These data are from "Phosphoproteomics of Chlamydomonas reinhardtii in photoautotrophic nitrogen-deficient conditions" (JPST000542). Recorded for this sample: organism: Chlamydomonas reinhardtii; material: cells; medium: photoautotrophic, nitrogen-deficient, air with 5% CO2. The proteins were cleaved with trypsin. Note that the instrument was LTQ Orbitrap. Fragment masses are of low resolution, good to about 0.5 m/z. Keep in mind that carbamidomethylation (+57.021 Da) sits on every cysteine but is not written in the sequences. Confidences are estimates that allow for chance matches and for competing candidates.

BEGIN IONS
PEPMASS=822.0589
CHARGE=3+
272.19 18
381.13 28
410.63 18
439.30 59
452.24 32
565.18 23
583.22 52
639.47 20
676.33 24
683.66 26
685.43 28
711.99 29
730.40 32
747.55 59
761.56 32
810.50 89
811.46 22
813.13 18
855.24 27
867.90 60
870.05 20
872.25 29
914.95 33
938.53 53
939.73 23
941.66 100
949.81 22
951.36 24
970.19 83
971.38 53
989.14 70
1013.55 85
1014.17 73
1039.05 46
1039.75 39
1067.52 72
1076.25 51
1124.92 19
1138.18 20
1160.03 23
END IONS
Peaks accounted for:
272.19,y(2) +PR
439.30,y(3) +S(ph)
583.22,y(5) +GS
730.40,y(6) +M(ox)
971.38,y(9) +GAL
1076.25,y(24)(2+)
1067.52,b(14)
676.33,b(18)(2+)
711.99,b(19)(2+) +A
747.55,b(20)(2+) +A
867.90,b(23)(2+) +GAL
941.66,b(24)(2+) +M(ox)
970.19,b(25)(2+) +G
1013.55,b(26)(2+) +S
565.18,y(5)-18
1138.18,y(26)-18(2+)
452.24,b(7)-18
855.24,y(20)-98(2+) or y(19)(2+)
Best match: GGGAAGVTSPAAVAAAAAAAGALM(ox)GSS(ph)PR
Confidence: good
Modified residues: oxidation on M24 and phosphorylation on S27
Calculated mass: 2463.1577 Da
Share of listed intensity explained: 54%
Cleavages seen: 10 of 28
Residues whose order the peaks leave open: G1-A5, G6-A14, G21-L23, P28-R29